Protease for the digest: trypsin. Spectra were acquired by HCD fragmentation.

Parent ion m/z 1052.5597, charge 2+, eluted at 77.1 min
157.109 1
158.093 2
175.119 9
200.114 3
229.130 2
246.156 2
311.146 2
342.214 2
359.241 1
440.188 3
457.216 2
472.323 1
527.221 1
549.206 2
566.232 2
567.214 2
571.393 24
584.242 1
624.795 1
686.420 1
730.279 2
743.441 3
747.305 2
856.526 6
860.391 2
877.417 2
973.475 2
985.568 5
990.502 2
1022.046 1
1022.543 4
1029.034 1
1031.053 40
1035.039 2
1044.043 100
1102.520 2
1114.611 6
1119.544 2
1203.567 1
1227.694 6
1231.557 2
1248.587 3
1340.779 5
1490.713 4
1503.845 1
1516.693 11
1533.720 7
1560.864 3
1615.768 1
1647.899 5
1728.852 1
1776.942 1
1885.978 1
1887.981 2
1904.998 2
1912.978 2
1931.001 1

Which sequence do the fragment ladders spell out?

Neutral mass 2103.105 Da (precursor m/z 1052.5597, 2+).

y ions read from the C-terminal end; the starting point is water plus a proton (19.018):
y1 175.119: +156.101 = R
y2 246.156: +71.037 = A
y3 359.241: +113.085 = L/I
y4 472.323: +113.082 = L/I
y5 571.393: +99.070 = V
y6 686.420: +115.027 = D
y7 743.441: +57.021 = G
y8 856.526: +113.085 = L/I
y9 985.568: +129.042 = E
y10 1114.611: +129.043 = E
y11 1227.694: +113.083 = L/I
y12 1340.779: +113.085 = L/I
y13 1503.845: +163.066 = Y
y14 1560.864: +57.019 = G
y15 1647.899: +87.035 = S
y16 1776.942: +129.043 = E
y17 1904.998: +128.056 = Q
Gap from the last y ion to MH+: 199.11 = a gap consistent with A + K, or A + Q

The b ladder begins at 1.007 (a proton) and is read from the N-terminus:
b? 200.114: +199.107 = a gap consistent with A + Q
b? 457.216: +257.102 = a gap consistent with A + W, or C(+57.02) + P, or E + Q
b? 877.417: +420.201 = an unresolved gap
b? 990.502: +113.085 = L/I
b? 1119.544: +129.042 = E
b? 1248.587: +129.043 = E
b? 1533.720: +285.133 = a gap consistent with E + R, or V + W

That gives {199.107}QESGYLLEELGDVLLAR; these steps do not settle the rest. Mass does not tell L from I, so L stands for either.

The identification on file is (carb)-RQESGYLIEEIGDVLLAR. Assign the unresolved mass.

The gap of 199.107 is (carb)-R, calculated 199.107.
The peptide's calculated mass is 2103.096 Da.

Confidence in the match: 0.99
Explained peaks: prec-NH3^2+ at 1044.043, y5 at 571.393, b13-NH3 at 1516.693, y1 at 175.119, b13 at 1533.720, y11 at 1227.694, y10 at 1114.611, y8 at 856.526, y9 at 985.568, y12 at 1340.779, y15 at 1647.899, y14 at 1560.864, y7 at 743.441, b10 at 1248.587, b3-NH3 at 440.188, b1 at 200.114, b3 at 457.216, b10-NH3 at 1231.557, b8 at 990.502, b7-NH3 at 860.391, b9-NH3 at 1102.520, b7 at 877.417, b9 at 1119.544, b8-NH3 at 973.475, y3-NH3 at 342.214, y2-NH3 at 229.130, y17 at 1904.998, b6-NH3 at 747.305, b17-NH3 at 1912.978, y1-NH3 at 158.093, b2-NH3 at 311.146, y2 at 246.156, y17-NH3 at 1887.981, b15-NH3 at 1728.852, y4 at 472.323, y3 at 359.241, y16 at 1776.942, b14-NH3 at 1615.768, b4-NH3 at 527.221, b5-NH3 at 584.242, y6 at 686.420, y1-H2O at 157.109, y13 at 1503.845, b10^2+ at 624.795